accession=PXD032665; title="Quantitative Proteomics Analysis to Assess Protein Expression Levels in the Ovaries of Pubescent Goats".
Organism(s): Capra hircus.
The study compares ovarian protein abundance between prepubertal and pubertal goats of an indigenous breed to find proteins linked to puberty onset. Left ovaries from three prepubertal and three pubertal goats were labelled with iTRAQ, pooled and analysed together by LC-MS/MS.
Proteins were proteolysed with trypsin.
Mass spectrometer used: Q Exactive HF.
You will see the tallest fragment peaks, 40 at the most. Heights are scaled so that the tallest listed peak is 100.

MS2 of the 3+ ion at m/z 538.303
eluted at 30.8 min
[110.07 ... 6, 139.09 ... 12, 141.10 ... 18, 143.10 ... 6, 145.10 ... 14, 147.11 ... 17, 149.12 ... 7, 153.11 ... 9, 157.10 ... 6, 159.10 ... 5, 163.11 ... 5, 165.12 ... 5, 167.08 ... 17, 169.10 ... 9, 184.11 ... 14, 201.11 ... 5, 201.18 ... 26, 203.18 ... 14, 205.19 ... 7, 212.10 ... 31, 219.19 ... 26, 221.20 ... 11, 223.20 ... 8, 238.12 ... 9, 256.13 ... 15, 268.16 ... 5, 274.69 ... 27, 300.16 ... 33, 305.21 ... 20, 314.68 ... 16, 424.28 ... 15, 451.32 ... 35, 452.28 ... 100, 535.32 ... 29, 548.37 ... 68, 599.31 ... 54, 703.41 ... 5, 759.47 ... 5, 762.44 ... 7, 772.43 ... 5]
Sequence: [iTRAQ8plex]-FM[Oxidation]PASPNPK[iTRAQ8plex]
Assignment confidence: 0.99
Mods: an iTRAQ 8-plex tag on the N-terminus, oxidation on M2 and an iTRAQ 8-plex tag on K9 | Explained intensity: 60% | Bonds covered: 5 of 8 | Source protein: Vitamin D-binding protein (GC, A0A8C2RP84) | Protein positions: 336-344 | Measured neutral mass: 1611.887 Da
Ion assignments: y1 451.32, y2 548.37, y2++ 274.69, y4 759.47, b1 452.28, b2 599.31, b2-CH4SO 535.32, b4-CH4SO 703.41, a1 424.28, int. PA 169.10, int. PN-CO 184.11, int. PN 212.10, int. PAS-H2O 238.12, int. PAS 256.13, cleaved tag 305.21